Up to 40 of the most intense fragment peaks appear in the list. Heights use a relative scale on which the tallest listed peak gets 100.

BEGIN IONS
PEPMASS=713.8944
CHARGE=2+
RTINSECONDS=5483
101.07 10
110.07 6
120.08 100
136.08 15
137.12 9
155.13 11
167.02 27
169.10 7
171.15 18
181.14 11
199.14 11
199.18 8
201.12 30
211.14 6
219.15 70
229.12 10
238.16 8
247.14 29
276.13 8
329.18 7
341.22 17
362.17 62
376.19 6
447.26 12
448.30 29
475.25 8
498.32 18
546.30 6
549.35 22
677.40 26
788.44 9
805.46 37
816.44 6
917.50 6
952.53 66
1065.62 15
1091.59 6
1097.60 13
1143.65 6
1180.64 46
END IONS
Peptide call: FVDIFQQTPLGR[+6.0201]
Confidence: secure, 99%
Chemical formula: C60[13C]6H101N17O18
Calculated mass: 1425.7712 Da
Error: +2.1 ppm
Intensity explained: 76%
Protein: E3 ubiquitin-protein ligase RNF213 (RNF213, Q63HN8)
Location: 3739-3750
Measured neutral mass: 1425.774 Da
Order not shown by the fragments: F1-V2, P9-L10
Peak annotations:
181.14: y1+
238.16: y2+
448.30: y4+
549.35: y5+
677.40: y6+
805.46: y7+
952.53: y8+
1065.62: y9+
1180.64: y10+
247.14: b2+
362.17: b3+
475.25: b4+
788.44: y7-NH3+
219.15: a2+
447.26: a4+
201.12: internal DI-CO
211.14: internal PL
229.12: internal DI
276.13: internal FQ
376.19: internal DIF
101.07: Q immonium
120.08: F immonium

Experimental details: The sample material stems from Homo sapiens. The sample: strain: SNU-1; material: cells; health: stomach cancer; fraction: fraction 7. Digestion: trypsin. Spectra from Q Exactive, fragmentation method HCD.